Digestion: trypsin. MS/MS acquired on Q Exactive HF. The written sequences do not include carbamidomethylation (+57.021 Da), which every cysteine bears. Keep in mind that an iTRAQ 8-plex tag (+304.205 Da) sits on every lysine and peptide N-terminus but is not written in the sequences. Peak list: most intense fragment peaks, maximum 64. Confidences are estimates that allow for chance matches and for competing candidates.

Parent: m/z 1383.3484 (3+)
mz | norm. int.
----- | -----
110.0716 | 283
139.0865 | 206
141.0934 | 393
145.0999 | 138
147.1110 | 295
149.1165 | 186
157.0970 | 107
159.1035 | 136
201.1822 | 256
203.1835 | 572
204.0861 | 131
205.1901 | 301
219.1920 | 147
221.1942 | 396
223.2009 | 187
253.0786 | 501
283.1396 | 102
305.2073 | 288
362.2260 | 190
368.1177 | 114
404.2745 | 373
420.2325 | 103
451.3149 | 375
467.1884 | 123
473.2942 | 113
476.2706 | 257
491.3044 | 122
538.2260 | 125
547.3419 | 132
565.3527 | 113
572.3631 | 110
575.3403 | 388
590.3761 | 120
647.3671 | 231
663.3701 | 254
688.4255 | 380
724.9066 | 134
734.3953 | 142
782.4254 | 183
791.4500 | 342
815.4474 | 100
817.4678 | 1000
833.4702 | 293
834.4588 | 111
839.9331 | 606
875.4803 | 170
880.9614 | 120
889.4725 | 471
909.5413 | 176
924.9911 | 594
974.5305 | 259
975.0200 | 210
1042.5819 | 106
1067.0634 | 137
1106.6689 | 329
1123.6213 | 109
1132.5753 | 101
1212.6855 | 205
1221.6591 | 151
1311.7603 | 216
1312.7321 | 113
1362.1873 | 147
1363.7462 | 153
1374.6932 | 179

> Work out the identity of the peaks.
y8 = 1106.6689; b2 +GN = 476.2706; b3 +V = 575.3403; b4 +L = 688.4255; b5 +E = 817.4678; b7 +PQ = 1042.5819; b9 +GI = 1212.6855; b10 +V = 1311.7603; b11(2+) +H = 724.9066; b12(2+) +D = 782.4254; b13(2+) +D = 839.9331; b14(2+) +V = 889.4725; b15(2+) +A = 924.9911; b16(2+) +V = 974.5305; b18(2+) +AN = 1067.0634; b19(2+) +M = 1132.5753; y2-18 = 157.0970; b14-17(2+) = 880.9614; a3 = 547.3419; int. PQG = 283.1396; int. HDD = 368.1177; int. VHDD = 467.1884; Imm-H = 110.0716

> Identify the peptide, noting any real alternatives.
- GNVLEPQGIVHDDVAVANMEMECDNGKEVITGV - 99%